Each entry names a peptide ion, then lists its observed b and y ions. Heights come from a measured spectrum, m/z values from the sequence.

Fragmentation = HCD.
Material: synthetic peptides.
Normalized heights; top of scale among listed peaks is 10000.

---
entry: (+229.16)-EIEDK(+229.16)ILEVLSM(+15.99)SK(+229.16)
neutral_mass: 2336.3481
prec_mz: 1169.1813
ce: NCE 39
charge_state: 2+
peak_list:
- x: 359.2128
  int: 5659
  label: "b1"
- x: 376.2757
  int: 9473
  label: "y1"
- x: 463.3078
  int: 6445
  label: "y2"
- x: 472.2969
  int: 3027
  label: "b2"
- x: 601.3395
  int: 3289
  label: "b3"
- x: 610.3431
  int: 1448
  label: "y3"
- x: 650.3998
  int: 1184
  label: "b7^2"
- x: 697.3752
  int: 1974
  label: "y4"
- x: 714.9211
  int: 3027
  label: "b8^2"
- x: 716.3664
  int: 10000
  label: "b4"
- x: 764.4554
  int: 2236
  label: "b9^2"
- x: 810.4592
  int: 1316
  label: "y5"
- x: 811.5018
  int: 5791
  label: "y10^2"
- x: 820.9974
  int: 2106
  label: "b10^2"
- x: 864.5134
  int: 1053
  label: "b11^2"
- x: 909.5276
  int: 1053
  label: "y6"
- x: 1038.5703
  int: 1053
  label: "y7"
- x: 1073.6243
  int: 5132
  label: "b5"
- x: 1186.7084
  int: 3157
  label: "b6"
- x: 1299.7925
  int: 2764
  label: "b7"
- x: 1428.8350
  int: 2896
  label: "b8"
- x: 1527.9034
  int: 2368
  label: "b9"
- x: 1728.0195
  int: 921
  label: "b11"

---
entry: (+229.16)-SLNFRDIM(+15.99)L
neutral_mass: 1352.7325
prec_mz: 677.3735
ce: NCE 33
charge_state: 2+
peak_list:
- x: 132.1019
  int: 300
  label: "y1"
- x: 279.1373
  int: 2100
  label: "y2"
- x: 317.2022
  int: 1600
  label: "b1"
- x: 392.2214
  int: 300
  label: "y3"
- x: 424.2530
  int: 2100
  label: "b5^2"
- x: 430.2863
  int: 1000
  label: "b2"
- x: 481.7665
  int: 10000
  label: "b6^2"
- x: 538.3085
  int: 2000
  label: "b7^2"
- x: 544.3292
  int: 1500
  label: "b3"
- x: 611.8262
  int: 3701
  label: "b8^2"
- x: 691.3976
  int: 1100
  label: "b4"
- x: 810.4178
  int: 200
  label: "y6"
- x: 924.4608
  int: 500
  label: "y7"
- x: 962.5257
  int: 200
  label: "b6"
- x: 1037.5448
  int: 200
  label: "y8"

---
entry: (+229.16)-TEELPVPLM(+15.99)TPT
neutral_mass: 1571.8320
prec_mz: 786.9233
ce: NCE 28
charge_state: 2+
peak_list:
- x: 217.1183
  int: 4600
  label: "y2"
- x: 318.1660
  int: 1500
  label: "y3"
- x: 465.2014
  int: 300
  label: "y4"
- x: 589.3031
  int: 700
  label: "b3"
- x: 675.3382
  int: 3401
  label: "y6"
- x: 702.3871
  int: 2500
  label: "b4"
- x: 799.4399
  int: 800
  label: "b5"
- x: 898.5083
  int: 10000
  label: "b6"
- x: 1108.6451
  int: 900
  label: "b8"
- x: 1255.6805
  int: 700
  label: "b9"
- x: 1356.7283
  int: 900
  label: "b10"

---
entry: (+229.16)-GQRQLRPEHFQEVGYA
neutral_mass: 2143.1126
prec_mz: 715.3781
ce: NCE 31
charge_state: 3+
peak_list:
- x: 253.1183
  int: 2633
  label: "y2"
- x: 286.1793
  int: 351
  label: "b3^2"
- x: 310.1397
  int: 526
  label: "y3"
- x: 409.2082
  int: 176
  label: "y4"
- x: 484.8012
  int: 877
  label: "b6^2"
- x: 597.8489
  int: 1754
  label: "b8^2"
- x: 666.3784
  int: 1404
  label: "b9^2"
- x: 739.9125
  int: 1404
  label: "b10^2"
- x: 803.9418
  int: 1580
  label: "b11^2"
- x: 868.4631
  int: 6667
  label: "b12^2"
- x: 917.9973
  int: 2457
  label: "b13^2"
- x: 946.5081
  int: 10000
  label: "b14^2"
- x: 1028.0397
  int: 351
  label: "b15^2"

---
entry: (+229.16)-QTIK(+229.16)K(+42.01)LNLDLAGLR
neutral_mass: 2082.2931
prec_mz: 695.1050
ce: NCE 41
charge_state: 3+
peak_list:
- x: 175.1190
  int: 5601
  label: "y1"
- x: 288.2030
  int: 400
  label: "y2"
- x: 345.2245
  int: 800
  label: "y3"
- x: 358.2288
  int: 3701
  label: "b1"
- x: 416.2616
  int: 1300
  label: "y4"
- x: 459.2765
  int: 2600
  label: "b2"
- x: 465.3128
  int: 2000
  label: "b4^2"
- x: 529.3456
  int: 10000
  label: "y5"
- x: 550.3656
  int: 3000
  label: "b5^2"
- x: 572.3605
  int: 1200
  label: "b3"
- x: 606.9077
  int: 1700
  label: "b6^2"
- x: 644.3726
  int: 1100
  label: "y6"
- x: 663.9291
  int: 2500
  label: "b7^2"
- x: 720.4711
  int: 600
  label: "b8^2"
- x: 756.4772
  int: 800
  label: "y11^2"
- x: 757.4567
  int: 1000
  label: "y7"
- x: 777.9846
  int: 5400
  label: "b9^2"
- x: 813.0192
  int: 500
  label: "y12^2"
- x: 834.5267
  int: 600
  label: "b10^2"
- x: 863.5430
  int: 700
  label: "y13^2"
- x: 870.0452
  int: 300
  label: "b11^2"
- x: 871.4996
  int: 1300
  label: "y8"
- x: 898.5559
  int: 400
  label: "b12^2"
- x: 929.6184
  int: 200
  label: "b4"
- x: 955.0980
  int: 700
  label: "b13^2"
- x: 984.5837
  int: 1400
  label: "y9"
- x: 1154.6892
  int: 1100
  label: "y10"

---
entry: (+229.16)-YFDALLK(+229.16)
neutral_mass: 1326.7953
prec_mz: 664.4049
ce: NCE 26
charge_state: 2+
peak_list:
- x: 376.2757
  int: 2000
  label: "y1"
- x: 393.2336
  int: 1899
  label: "b1"
- x: 489.3598
  int: 1200
  label: "y2"
- x: 540.3019
  int: 1000
  label: "b2"
- x: 602.4438
  int: 1200
  label: "y3"
- x: 655.3289
  int: 8599
  label: "b3"
- x: 673.4810
  int: 10000
  label: "y4"
- x: 726.3660
  int: 1000
  label: "b4"
- x: 788.5079
  int: 1300
  label: "y5"
- x: 839.4501
  int: 1400
  label: "b5"
- x: 935.5764
  int: 2700
  label: "y6"
- x: 952.5341
  int: 1899
  label: "b6"

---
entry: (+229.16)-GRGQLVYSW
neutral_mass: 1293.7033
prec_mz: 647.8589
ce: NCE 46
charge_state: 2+
peak_list:
- x: 205.0972
  int: 9429
  label: "y1"
- x: 287.1917
  int: 1143
  label: "b1"
- x: 292.1292
  int: 4856
  label: "y2"
- x: 314.6901
  int: 10000
  label: "b4^2"
- x: 371.2321
  int: 6001
  label: "b5^2"
- x: 420.7663
  int: 2856
  label: "b6^2"
- x: 443.2928
  int: 2000
  label: "b2"
- x: 500.3142
  int: 9712
  label: "b3"
- x: 502.2979
  int: 571
  label: "b7^2"
- x: 628.3728
  int: 6284
  label: "b4"
- x: 741.4569
  int: 6284
  label: "b5"
- x: 840.5253
  int: 1714
  label: "b6"

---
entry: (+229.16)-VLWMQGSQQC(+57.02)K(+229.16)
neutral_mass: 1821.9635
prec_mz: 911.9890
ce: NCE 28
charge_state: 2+
peak_list:
- x: 329.2386
  int: 10000
  label: "b1"
- x: 376.2757
  int: 3101
  label: "y1"
- x: 442.3227
  int: 9399
  label: "b2"
- x: 532.7714
  int: 400
  label: "y7^2"
- x: 536.3064
  int: 2600
  label: "y2"
- x: 598.2917
  int: 400
  label: "y8^2"
- x: 628.4020
  int: 5498
  label: "b3"
- x: 664.3650
  int: 1700
  label: "y3"
- x: 691.3314
  int: 200
  label: "y9^2"
- x: 747.8734
  int: 600
  label: "y10^2"
- x: 759.4425
  int: 3701
  label: "b4"
- x: 792.4235
  int: 1300
  label: "y4"
- x: 879.4556
  int: 1200
  label: "y5"
- x: 887.5010
  int: 3301
  label: "b5"
- x: 936.4771
  int: 5200
  label: "y6"
- x: 944.5225
  int: 900
  label: "b6"
- x: 1031.5546
  int: 600
  label: "b7"
- x: 1064.5356
  int: 2900
  label: "y7"
- x: 1159.6132
  int: 500
  label: "b8"
- x: 1195.5760
  int: 2900
  label: "y8"
- x: 1287.6718
  int: 500
  label: "b9"
- x: 1381.6554
  int: 2100
  label: "y9"
- x: 1447.7024
  int: 300
  label: "b10"
- x: 1494.7395
  int: 1600
  label: "y10"

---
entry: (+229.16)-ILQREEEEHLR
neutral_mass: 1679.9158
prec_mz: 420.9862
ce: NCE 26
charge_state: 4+
peak_list:
- x: 175.1190
  int: 2100
  label: "y1"
- x: 213.1346
  int: 4700
  label: "y3^2"
- x: 277.6559
  int: 3201
  label: "y4^2"
- x: 288.2030
  int: 6201
  label: "y2"
- x: 342.1772
  int: 400
  label: "y5^2"
- x: 343.2543
  int: 2100
  label: "b1"
- x: 370.7527
  int: 700
  label: "b4^2"
- x: 425.2619
  int: 3601
  label: "y3"
- x: 435.2740
  int: 1000
  label: "b5^2"
- x: 446.8969
  int: 200
  label: "y10^3"
- x: 456.3383
  int: 1000
  label: "b2"
- x: 465.2473
  int: 1801
  label: "b9^3"
- x: 471.2198
  int: 300
  label: "y7^2"
- x: 499.7953
  int: 4099
  label: "b6^2"
- x: 502.9420
  int: 100
  label: "b10^3"
- x: 549.2703
  int: 200
  label: "y8^2"
- x: 554.3045
  int: 600
  label: "y4"
- x: 564.3165
  int: 10000
  label: "b7^2"
- x: 584.3969
  int: 200
  label: "b3"
- x: 613.2996
  int: 400
  label: "y9^2"
- x: 628.8378
  int: 6499
  label: "b8^2"
- x: 669.8417
  int: 1300
  label: "y10^2"
- x: 683.3471
  int: 200
  label: "y5"
- x: 697.3673
  int: 400
  label: "b9^2"

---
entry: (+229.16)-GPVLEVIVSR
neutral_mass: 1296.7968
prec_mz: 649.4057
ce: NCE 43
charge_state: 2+
peak_list:
- x: 175.1190
  int: 7500
  label: "y1"
- x: 262.1510
  int: 1700
  label: "y2"
- x: 287.1917
  int: 4399
  label: "b1"
- x: 361.2194
  int: 1200
  label: "y3"
- x: 384.2444
  int: 500
  label: "b2"
- x: 474.3035
  int: 1000
  label: "y4"
- x: 483.3128
  int: 3899
  label: "b3"
- x: 573.3719
  int: 3000
  label: "y5"
- x: 596.3969
  int: 3701
  label: "b4"
- x: 702.4145
  int: 1100
  label: "y6"
- x: 725.4395
  int: 10000
  label: "b5"
- x: 815.4985
  int: 1000
  label: "y7"
- x: 824.5079
  int: 4800
  label: "b6"
- x: 914.5670
  int: 300
  label: "y8"
- x: 937.5920
  int: 1400
  label: "b7"
- x: 1011.6197
  int: 1200
  label: "y9"
- x: 1036.6604
  int: 300
  label: "b8"

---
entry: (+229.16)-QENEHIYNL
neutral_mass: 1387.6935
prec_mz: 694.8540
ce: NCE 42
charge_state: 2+
peak_list:
- x: 246.1448
  int: 300
  label: "y2"
- x: 358.2288
  int: 1100
  label: "b1"
- x: 434.2115
  int: 4900
  label: "b5^2"
- x: 487.2714
  int: 1500
  label: "b2"
- x: 490.7536
  int: 200
  label: "b6^2"
- x: 601.3143
  int: 3000
  label: "b3"
- x: 730.3569
  int: 10000
  label: "b4"
- x: 867.4158
  int: 1300
  label: "b5"